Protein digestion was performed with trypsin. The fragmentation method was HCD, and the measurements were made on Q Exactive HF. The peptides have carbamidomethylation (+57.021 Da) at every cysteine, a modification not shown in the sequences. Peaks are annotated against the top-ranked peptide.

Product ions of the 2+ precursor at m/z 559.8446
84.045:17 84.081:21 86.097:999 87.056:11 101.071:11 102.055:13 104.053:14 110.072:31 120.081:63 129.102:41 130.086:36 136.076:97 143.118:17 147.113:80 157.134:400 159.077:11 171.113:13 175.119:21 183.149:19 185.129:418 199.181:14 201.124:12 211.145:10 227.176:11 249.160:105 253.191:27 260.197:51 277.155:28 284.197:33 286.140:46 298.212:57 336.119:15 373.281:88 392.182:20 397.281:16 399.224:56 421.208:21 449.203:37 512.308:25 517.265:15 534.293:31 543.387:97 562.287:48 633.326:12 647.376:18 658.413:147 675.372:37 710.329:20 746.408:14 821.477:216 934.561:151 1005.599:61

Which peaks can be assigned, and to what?
- y1 +K, 147.11
- y2 +I, 260.20
- y3 +L, 373.28
- y5 +GI, 543.39
- y6 +D, 658.41
- y7 +Y, 821.48
- y8 +L, 934.56
- y9 +A, 1005.60
- b2 +LA, 185.13
- b3 +L, 298.21
- b6 +YDG, 633.33
- b7 +I, 746.41
- y1-18, 129.10
- y1-17, 130.09
- a2, 157.13
- int GI-28, 143.12
- int GI, 171.11
- int IL-28, 199.18
- int IL, 227.18
- int LY-28, 249.16
- int LY, 277.16
- int GIL, 284.20
- int DGI, 286.14
- int YDG, 336.12
- int LYD, 392.18
- int GILI, 397.28
- int DGIL, 399.22
- int LYDG, 449.20
- Imm-K-17, 84.08
- Imm-L/I, 86.10
- Imm-Y, 136.08

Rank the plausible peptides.
LALYDGILIK
Match confidence: confident, 99%
Alternative assignments: -

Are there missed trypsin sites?
Missed sites: 0.

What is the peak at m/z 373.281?
That peak, m/z 373.281, is y3: the last 3 residues (LIK), charge 1+.